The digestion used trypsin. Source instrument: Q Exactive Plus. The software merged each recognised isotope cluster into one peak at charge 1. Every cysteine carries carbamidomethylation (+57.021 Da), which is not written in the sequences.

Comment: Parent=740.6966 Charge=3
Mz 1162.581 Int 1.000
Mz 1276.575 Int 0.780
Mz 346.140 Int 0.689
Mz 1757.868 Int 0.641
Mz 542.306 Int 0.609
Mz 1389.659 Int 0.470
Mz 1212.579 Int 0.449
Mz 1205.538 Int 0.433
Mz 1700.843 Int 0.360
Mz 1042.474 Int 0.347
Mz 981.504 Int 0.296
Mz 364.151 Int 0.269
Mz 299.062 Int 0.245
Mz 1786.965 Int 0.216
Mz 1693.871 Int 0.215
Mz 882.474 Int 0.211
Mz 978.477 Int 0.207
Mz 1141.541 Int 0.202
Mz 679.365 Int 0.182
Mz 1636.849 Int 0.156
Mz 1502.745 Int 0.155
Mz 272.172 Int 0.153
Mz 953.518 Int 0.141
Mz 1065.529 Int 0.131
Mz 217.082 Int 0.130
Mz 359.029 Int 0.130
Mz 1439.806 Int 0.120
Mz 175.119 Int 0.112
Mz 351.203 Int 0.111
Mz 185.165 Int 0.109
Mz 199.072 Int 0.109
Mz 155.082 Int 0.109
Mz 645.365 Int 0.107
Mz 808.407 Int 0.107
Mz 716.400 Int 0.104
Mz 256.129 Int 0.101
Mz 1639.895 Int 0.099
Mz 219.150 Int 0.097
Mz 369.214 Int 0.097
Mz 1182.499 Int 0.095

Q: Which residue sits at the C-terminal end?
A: R, that is, arginine.

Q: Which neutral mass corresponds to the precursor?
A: Evaluating 3 × (m/z − 1.00728) gives 2219.068 Da.

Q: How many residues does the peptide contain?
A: Its length is 21 residues.

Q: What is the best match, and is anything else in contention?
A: DTFVGPTLIAYSM(ox)EHPGAAAR
ID confidence: near certain, 99%
Runners-up: none

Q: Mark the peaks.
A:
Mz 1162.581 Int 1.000 [?]
Mz 1276.575 Int 0.780 [y12]
Mz 346.140 Int 0.689 [b3-18]
Mz 1757.868 Int 0.641 [y17]
Mz 542.306 Int 0.609 [y6]
Mz 1389.659 Int 0.470 [y13]
Mz 1212.579 Int 0.449 [y12-64]
Mz 1205.538 Int 0.433 [y11]
Mz 1700.843 Int 0.360 [y16]
Mz 1042.474 Int 0.347 [y10]
Mz 981.504 Int 0.296 [?]
Mz 364.151 Int 0.269 [b3]
Mz 299.062 Int 0.245 [?]
Mz 1786.965 Int 0.216 [?]
Mz 1693.871 Int 0.215 [y17-64]
Mz 882.474 Int 0.211 [?]
Mz 978.477 Int 0.207 [y10-64]
Mz 1141.541 Int 0.202 [y11-64]
Mz 679.365 Int 0.182 [y7]
Mz 1636.849 Int 0.156 [y16-64]
Mz 1502.745 Int 0.155 [y14]
Mz 272.172 Int 0.153 [?]
Mz 953.518 Int 0.141 [?]
Mz 1065.529 Int 0.131 [?]
Mz 217.082 Int 0.130 [b2]
Mz 359.029 Int 0.130 [?]
Mz 1439.806 Int 0.120 [?]
Mz 175.119 Int 0.112 [y1]
Mz 351.203 Int 0.111 [?]
Mz 185.165 Int 0.109 [?]
Mz 199.072 Int 0.109 [b2-18]
Mz 155.082 Int 0.109 [internal GP]
Mz 645.365 Int 0.107 [?]
Mz 808.407 Int 0.107 [y8]
Mz 716.400 Int 0.104 [?]
Mz 256.129 Int 0.101 [internal GPT]
Mz 1639.895 Int 0.099 [?]
Mz 219.150 Int 0.097 [?]
Mz 369.214 Int 0.097 [internal GPTL]
Mz 1182.499 Int 0.095 [?]

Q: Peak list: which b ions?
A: b2 and b3.

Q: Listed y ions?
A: y1, y6, y7, y8, y10, y11, y12, y13, y14, y16 and y17.

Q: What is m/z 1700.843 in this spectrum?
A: m/z 1700.843 is due to y16, that is, the last 16 residues (PTLIAYSMEHPGAAAR), charge 1+.

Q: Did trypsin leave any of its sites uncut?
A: Zero missed sites.